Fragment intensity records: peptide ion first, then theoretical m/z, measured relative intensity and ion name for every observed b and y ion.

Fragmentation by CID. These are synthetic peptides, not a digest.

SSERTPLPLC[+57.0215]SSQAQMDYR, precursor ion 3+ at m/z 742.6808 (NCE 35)
227.108 1.2 = y3++
281.135 0.3 = b5++
304.114 1.2 = b3
338.182 36.4 = y2
356.658 2.1 = y5++
386.203 1.4 = b7++
392.176 0.7 = y6++
434.730 7.1 = b8++
453.209 24.4 = y3
456.206 4.2 = y7++
460.215 4.4 = b4
491.272 17.3 = b9++
499.722 5.7 = y8++
543.238 7.1 = y9++
561.263 8.2 = b5
571.287 36.2 = b10++
584.250 37.1 = y4
614.803 23.5 = b11++
623.253 15.2 = y10++
658.315 20.9 = b6
658.319 20.9 = b12++
712.308 47.7 = y5
722.348 50.3 = b13++
728.321 100.0 = y12++
757.867 41.7 = b14++
771.400 86.2 = b7
783.345 59.7 = y6
821.896 36.8 = b15++
833.390 7.7 = y14++
868.452 3.0 = b8
887.417 33.0 = b16++
911.404 23.2 = y7
944.930 51.1 = b17++
961.964 3.1 = y16++
981.536 21.0 = b9
998.436 13.8 = y8
1026.462 26.0 = b18++
1026.485 26.0 = y17++
1085.468 23.8 = y9
1141.567 9.3 = b10
1228.599 6.4 = b11
1245.499 9.4 = y10
1315.631 3.7 = b12
1358.583 1.9 = y11
1443.690 0.6 = b13
1455.635 1.3 = y12
1514.727 1.4 = b14

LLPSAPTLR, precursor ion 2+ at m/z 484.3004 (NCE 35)
175.119 1.4 = y1
227.175 5.6 = b2
279.174 0.1 = y5++
288.203 0.5 = y2
324.228 0.4 = b3
371.216 100.0 = y7++
389.251 0.3 = y3
411.260 0.9 = b4
427.758 8.8 = y8++
486.303 0.1 = y4
557.341 1.0 = y5
579.350 0.3 = b6
644.373 0.7 = y6
680.398 0.3 = b7
741.425 15.9 = y7
793.482 0.8 = b8
854.509 0.6 = y8

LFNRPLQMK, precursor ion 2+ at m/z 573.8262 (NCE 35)
260.152 14.5 = y4++
261.160 11.8 = b2
266.156 0.8 = b4++
278.153 21.8 = y2
371.224 4.4 = b6++
375.203 2.3 = b3
406.212 5.8 = y3
435.253 19.2 = b7++
443.750 38.1 = y7++
500.773 13.5 = b8++
517.284 41.6 = y8++
519.296 5.0 = y4
531.304 36.0 = b4
616.349 30.6 = y5
628.357 4.2 = b5
741.441 24.4 = b6
772.450 9.2 = y6
869.499 100.0 = b7
886.493 40.9 = y7
1000.540 50.9 = b8
1033.561 2.9 = y8